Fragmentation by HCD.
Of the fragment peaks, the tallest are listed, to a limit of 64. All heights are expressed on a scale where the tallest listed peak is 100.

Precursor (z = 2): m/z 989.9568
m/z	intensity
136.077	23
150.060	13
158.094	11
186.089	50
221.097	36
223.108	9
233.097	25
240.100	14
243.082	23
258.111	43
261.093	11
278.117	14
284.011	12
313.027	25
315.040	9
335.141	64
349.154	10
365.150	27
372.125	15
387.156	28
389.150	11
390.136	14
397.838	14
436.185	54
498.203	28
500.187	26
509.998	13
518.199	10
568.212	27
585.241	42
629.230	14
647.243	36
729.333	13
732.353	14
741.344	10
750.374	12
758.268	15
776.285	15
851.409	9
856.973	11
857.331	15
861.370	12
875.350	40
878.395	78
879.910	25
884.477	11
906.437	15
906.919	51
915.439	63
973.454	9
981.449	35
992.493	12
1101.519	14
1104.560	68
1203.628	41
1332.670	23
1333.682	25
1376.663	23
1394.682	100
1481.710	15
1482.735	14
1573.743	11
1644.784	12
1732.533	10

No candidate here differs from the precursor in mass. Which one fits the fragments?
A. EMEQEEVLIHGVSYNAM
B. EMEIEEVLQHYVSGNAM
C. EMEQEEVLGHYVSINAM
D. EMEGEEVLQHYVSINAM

A fits best. Tally of matched b and y ions: 22 for A, 11 for B, 15 for C and 8 for D.

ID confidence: very high, 99%
Assignments: immonium Y at 136.077, y1 at 150.060, internal NA-CO at 158.094, internal NA at 186.089, y2 at 221.097, a2 at 233.097, internal EQ-H2O at 240.100, b2-H2O at 243.082, internal EQ at 258.111, b2 at 261.093, internal YN at 278.117, y3 at 335.141, internal YNA at 349.154, internal SYN at 365.150, b3-H2O at 372.125, internal EQE at 387.156, internal MEQ at 389.150, b3 at 390.136, internal SYNA at 436.185, y4 at 498.203, b4-H2O at 500.187, b4 at 518.199, y5-NH3 at 568.212, y5 at 585.241, b5-H2O at 629.230, b5 at 647.243, b13-H2O++ at 732.353, b13++ at 741.344, b6-H2O at 758.268, b6 at 776.285, y15-NH3++ at 851.409, b7-H2O at 857.331, y8-NH3 at 861.370, b7 at 875.350, y8 at 878.395, b15++ at 879.910, b16-H2O++ at 906.437, b16-NH3++ at 906.919, b16++ at 915.439, y9-H2O at 973.454, precursor-NH3++ at 981.449, b9 at 1101.519, y10 at 1104.560, y11 at 1203.628, y12 at 1332.670, y12 iso1 at 1333.682, b12-H2O at 1376.663, b12 at 1394.682, b13 at 1481.710, b14 at 1644.784